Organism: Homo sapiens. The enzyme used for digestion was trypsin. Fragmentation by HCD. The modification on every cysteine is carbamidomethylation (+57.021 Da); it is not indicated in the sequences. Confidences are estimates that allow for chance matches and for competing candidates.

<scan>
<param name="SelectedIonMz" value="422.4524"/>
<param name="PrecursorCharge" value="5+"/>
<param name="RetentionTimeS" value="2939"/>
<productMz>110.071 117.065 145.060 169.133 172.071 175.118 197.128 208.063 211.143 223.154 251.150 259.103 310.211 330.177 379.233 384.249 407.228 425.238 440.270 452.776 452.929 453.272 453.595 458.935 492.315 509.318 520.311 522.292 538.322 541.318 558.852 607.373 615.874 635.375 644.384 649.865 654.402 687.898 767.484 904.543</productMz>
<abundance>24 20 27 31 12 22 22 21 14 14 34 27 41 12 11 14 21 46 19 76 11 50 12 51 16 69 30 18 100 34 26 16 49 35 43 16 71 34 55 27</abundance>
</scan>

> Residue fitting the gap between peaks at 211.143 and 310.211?
Here the gap is 99.068, a match for valine (V) with its residue mass of 99.068.

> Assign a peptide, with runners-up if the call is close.
LPVLDPVSGNVLHILTHKR
Probability: 98%

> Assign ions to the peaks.
175.118 y1 +R | 440.270 y3 +HK | 541.318 y4 +T | 654.402 y5 +L | 767.484 y6 +I | 384.249 y6++ | 904.543 y7 +H | 452.776 y7++ | 509.318 y8++ +L | 558.852 y9++ +V | 615.874 y10++ +N | 644.384 y11++ +G | 687.898 y12++ +S | 458.935 y12+++ | 211.143 b2 +LP | 310.211 b3 +V | 538.322 b5 +LD | 635.375 b6 +P | 520.311 b5-H2O | 117.065 int SG-CO | 145.060 int SG | 169.133 int PV-CO | 172.071 int GN | 197.128 int PV | 223.154 int LH-CO | 251.150 int LH | 259.103 int SGN | 425.238 int PVLD | 522.292 int PVLDP | 110.071 Imm-H

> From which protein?
5'-AMP-activated protein kinase subunit gamma-3 (PRKAG3, Q9UGI9), residues 308 to 326.

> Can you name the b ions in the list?
b2, b3, b5 and b6.

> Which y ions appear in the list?
y1, y3, y4, y5, y6, y7, y8, y9, y10, y11 and y12.